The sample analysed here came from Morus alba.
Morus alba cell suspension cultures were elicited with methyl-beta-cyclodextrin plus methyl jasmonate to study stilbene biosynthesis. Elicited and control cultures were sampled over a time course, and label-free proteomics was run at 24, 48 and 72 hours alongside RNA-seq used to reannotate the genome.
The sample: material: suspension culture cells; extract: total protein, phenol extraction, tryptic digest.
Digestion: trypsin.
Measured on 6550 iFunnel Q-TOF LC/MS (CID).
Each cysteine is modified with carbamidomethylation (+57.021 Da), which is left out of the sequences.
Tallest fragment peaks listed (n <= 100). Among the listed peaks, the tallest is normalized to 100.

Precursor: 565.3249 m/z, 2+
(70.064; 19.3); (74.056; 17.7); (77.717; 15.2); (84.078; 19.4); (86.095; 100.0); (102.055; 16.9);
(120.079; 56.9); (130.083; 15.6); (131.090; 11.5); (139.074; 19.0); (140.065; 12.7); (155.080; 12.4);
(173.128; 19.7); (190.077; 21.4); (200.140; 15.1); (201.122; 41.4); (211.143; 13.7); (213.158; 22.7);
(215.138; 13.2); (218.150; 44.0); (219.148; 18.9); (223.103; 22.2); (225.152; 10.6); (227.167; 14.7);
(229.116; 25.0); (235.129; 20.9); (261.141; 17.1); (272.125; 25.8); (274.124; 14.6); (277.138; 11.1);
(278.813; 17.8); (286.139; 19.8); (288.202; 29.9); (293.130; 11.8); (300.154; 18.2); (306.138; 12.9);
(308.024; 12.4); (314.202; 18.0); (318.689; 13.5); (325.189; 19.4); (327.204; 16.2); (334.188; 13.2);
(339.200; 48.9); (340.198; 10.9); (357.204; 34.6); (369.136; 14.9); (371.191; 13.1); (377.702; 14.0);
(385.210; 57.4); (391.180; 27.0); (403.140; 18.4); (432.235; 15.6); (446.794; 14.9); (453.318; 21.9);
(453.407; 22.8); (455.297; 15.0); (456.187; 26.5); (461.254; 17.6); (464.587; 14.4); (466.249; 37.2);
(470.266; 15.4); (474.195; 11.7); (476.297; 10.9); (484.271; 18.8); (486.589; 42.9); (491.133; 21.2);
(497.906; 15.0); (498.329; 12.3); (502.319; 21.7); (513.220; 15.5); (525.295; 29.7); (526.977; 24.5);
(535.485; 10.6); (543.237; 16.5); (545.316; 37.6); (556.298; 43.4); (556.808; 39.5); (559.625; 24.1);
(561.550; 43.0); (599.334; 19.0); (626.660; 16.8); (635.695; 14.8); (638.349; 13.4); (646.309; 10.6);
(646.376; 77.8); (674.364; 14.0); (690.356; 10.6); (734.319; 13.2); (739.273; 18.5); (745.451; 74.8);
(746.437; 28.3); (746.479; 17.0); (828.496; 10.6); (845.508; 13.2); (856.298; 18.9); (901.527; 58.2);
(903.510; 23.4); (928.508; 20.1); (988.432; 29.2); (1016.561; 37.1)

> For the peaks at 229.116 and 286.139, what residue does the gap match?
Here the gap is 57.023, a match for glycine (G) with its residue mass of 57.021.

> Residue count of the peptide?
11 amino acid residues.

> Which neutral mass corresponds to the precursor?
By the relation M = (m/z − 1.00728) × 2, M is 1128.635 Da.

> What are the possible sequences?
LDGVVTLVDAK
Est. probability: 98%

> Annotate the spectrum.
y2 218.150
y6 646.376
y7 745.451
y9 901.527
y10 1016.561
b2 229.116
b3 286.139
b4 385.210
b5 484.271
y2-18 200.140
a2 201.122
prec-17^2 556.808
internal DGV 272.125
internal DGVV 371.191
immonium L/I 86.095

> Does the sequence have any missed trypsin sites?
No site was missed.

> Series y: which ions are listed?
y2, y6, y7, y9 and y10.